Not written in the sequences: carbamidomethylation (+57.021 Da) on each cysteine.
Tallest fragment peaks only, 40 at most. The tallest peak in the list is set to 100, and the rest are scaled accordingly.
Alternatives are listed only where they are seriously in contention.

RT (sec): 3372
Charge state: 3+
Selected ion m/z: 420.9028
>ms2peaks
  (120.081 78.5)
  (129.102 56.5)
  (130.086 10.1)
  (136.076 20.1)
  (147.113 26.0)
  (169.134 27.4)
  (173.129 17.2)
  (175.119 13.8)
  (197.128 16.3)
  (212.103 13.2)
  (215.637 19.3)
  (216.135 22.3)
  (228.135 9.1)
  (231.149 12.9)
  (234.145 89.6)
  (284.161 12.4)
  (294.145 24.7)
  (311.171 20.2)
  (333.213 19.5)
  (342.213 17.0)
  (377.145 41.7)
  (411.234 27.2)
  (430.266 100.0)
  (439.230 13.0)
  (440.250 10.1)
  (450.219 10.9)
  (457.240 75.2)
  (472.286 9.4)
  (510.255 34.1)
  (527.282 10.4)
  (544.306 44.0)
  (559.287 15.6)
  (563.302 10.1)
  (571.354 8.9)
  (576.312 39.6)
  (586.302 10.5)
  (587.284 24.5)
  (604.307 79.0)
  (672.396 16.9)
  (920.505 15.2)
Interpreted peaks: 147.113 (y1+ +K), 234.145 (y2+ +S), 333.213 (y3+ +V), 430.266 (y4+ +P), 215.637 (y4++), 544.306 (y5+ +N), 342.213 (b3+ +KVN), 457.240 (b4+ +D), 604.307 (b5+ +F), 129.102 (y1-H2O+), 130.086 (y1-NH3+), 216.135 (y2-H2O+), 527.282 (y5-NH3+), 439.230 (b4-H2O+), 586.302 (b5-H2O+), 587.284 (b5-NH3+), 294.145 (b5-NH3++), 576.312 (a5+), 169.134 (internal PV-CO), 197.128 (internal PV), 212.103 (internal NP), 228.135 (internal IN), 284.161 (internal PVS), 311.171 (internal NPV), 377.145 (internal NDF), 120.081 (imm(F))
Shortlist:
1. KVNDFINPVSK - 99%
Formula: C57H93N15O17
Theoretical neutral mass: 1259.6874 Da
Precursor mass error: -0.6 ppm
Cleavages seen: 8 of 10
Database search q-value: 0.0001
Neutral mass: 1259.687 Da

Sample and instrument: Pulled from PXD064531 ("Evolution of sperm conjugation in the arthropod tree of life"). Sample conditions: organism: Cuerna striata; material: spermatostyles (pooled from several males); extract: SDS-PAGE gel slice, in-gel tryptic digest; fraction: gel slice 3. Protease used: trypsin. Instrument: Orbitrap Fusion Lumos.